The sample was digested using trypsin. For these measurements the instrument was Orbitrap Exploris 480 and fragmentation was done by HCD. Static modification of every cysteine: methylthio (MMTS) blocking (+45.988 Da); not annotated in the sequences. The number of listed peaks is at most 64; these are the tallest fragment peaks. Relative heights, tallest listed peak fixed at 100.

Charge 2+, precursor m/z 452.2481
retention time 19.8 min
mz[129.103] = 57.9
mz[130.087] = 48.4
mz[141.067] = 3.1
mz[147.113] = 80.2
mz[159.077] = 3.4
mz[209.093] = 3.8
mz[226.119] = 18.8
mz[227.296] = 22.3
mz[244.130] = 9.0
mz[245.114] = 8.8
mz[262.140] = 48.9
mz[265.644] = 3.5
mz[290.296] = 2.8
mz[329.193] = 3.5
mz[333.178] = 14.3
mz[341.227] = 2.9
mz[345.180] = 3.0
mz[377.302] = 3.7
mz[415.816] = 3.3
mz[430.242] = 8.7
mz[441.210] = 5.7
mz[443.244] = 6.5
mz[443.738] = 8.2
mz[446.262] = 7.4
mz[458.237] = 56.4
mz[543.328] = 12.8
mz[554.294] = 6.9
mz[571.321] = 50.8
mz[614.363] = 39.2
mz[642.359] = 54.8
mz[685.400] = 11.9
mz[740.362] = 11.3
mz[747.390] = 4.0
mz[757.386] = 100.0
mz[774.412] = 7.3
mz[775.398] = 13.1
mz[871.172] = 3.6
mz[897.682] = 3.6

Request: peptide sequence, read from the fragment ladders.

A neutral mass of 902.482 Da follows from the precursor at m/z 452.2481 with charge 2+.

Reading from the C-terminal end, the y series starts at water plus a proton (19.018):
y1 147.113: +128.095 = K
y2 262.140: +115.027 = D
y3 333.178: +71.038 = A
y4 446.262: +113.084 = L/I
y 747.390: +301.128 = a gap that this step does not resolve
Mass difference, last y ion to MH+: 156.10 = R

Take a proton (1.007) as the start and read the b series from the N-terminus:
b 329.193: +328.186 = a gap that this step does not resolve
b 458.237: +129.044 = E
b 571.321: +113.084 = L/I
b 642.359: +71.038 = A
b 757.386: +115.027 = D
The gap from the last b ion to the whole peptide (MH+, less water) is 128.09, which corresponds to K

The complement of y 747.390 lies 172.09 from b 329.193: a mass that would fit A + T

Partial sequence: R<172.09>ELADK. Any L could be I.

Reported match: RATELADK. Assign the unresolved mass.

AT accounts for the 172.09 gap (calc. 172.085).
The whole peptide comes to 902.482 Da, against 902.482 measured.

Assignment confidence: 0.99
Peak identities: y1-H2O+ (129.103); y1-NH3+ (130.087); y1+ (147.113); y2-H2O+ (244.130); y2-NH3+ (245.114); y2+ (262.140); b3+ (329.193); y3+ (333.178); a4+ (430.242); b4-NH3+ (441.210); parent-H2O++ (443.244); parent-NH3++ (443.738); y4+ (446.262); b4+ (458.237); a5+ (543.328); b5-NH3+ (554.294); b5+ (571.321); a6+ (614.363); b6+ (642.359); b7-NH3+ (740.362); y7+ (747.390); b7+ (757.386)